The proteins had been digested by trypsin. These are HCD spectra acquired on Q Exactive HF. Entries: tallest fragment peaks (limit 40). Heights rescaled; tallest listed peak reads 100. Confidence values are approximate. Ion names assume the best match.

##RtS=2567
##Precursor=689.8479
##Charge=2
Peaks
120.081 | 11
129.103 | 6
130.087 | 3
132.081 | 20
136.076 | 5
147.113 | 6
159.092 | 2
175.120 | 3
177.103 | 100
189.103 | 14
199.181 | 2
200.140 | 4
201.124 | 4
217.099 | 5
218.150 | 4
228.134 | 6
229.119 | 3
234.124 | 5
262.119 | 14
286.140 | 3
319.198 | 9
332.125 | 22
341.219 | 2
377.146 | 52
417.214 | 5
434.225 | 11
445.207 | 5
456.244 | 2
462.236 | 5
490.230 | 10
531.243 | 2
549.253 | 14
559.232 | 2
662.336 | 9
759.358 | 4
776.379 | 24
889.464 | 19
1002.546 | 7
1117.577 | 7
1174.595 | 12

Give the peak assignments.
a1 (177.10), b3 (377.15), y7 (776.38), y8 (889.46), b2 (262.12), y5 (549.25), y11 (1174.60), immonium F (120.08), y4 (434.23), b4 (490.23), y6 (662.34), y3 (319.20), y10 (1117.58), y9 (1002.55), y1 (147.11), int LN (228.13), y1-H2O (129.10), a2 (234.12), a4 (462.24), y2 (218.15), y7-NH3 (759.36), y2-H2O (200.14), y2-NH3 (201.12), int DL (229.12), y1-NH3 (130.09), int GDL (286.14), int DLLN (456.24), int LLN (341.22), y5-H2O (531.24)

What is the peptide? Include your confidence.
(cam)-FGDLLNIDDTAK (0.90)

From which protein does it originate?
Sorbin and SH3 domain containing 1 (SORBS1, A0A8D0SML5), residues 1255 to 1266 (other genes whose proteins hold it: 31).